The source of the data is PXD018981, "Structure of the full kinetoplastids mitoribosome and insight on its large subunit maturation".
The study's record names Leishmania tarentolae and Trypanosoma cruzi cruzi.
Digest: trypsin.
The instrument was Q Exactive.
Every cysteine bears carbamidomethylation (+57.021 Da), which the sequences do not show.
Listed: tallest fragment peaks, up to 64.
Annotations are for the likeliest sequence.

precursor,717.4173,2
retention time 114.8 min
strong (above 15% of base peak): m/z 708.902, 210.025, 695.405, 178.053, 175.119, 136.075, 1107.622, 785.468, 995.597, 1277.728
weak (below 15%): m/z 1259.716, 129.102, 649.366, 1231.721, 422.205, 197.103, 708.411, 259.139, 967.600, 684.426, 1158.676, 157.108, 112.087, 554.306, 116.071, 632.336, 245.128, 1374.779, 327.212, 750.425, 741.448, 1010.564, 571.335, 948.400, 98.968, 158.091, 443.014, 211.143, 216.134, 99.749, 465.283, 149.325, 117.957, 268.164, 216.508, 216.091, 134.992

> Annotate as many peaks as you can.
y1 +R: 175.119
y5: 649.366
y6 +T: 750.425
y8 +FI: 1010.564
y9 +P: 1107.622
y9^2+: 554.306
y11 +GL: 1277.728
b3 +RGL: 327.212
b5 +PF: 571.335
b6 +I: 684.426
b7 +T: 785.468
b9 +PL: 995.597
b10 +Y: 1158.676
b11 +T: 1259.716
y1-H2O: 157.108
y1-NH3: 158.091
y2-NH3: 259.139
y3-NH3: 422.205
y5-NH3: 632.336
b2-NH3: 197.103
a11: 1231.721
precursor-H2O^2+: 708.411
precursor-NH3^2+: 708.902
internal LP: 211.143
internal PF: 245.128
internal GLP: 268.164
imm(R-NH3): 112.087
imm(Y): 136.075

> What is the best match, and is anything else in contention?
{"RGLPFITPLYTR": "99%"}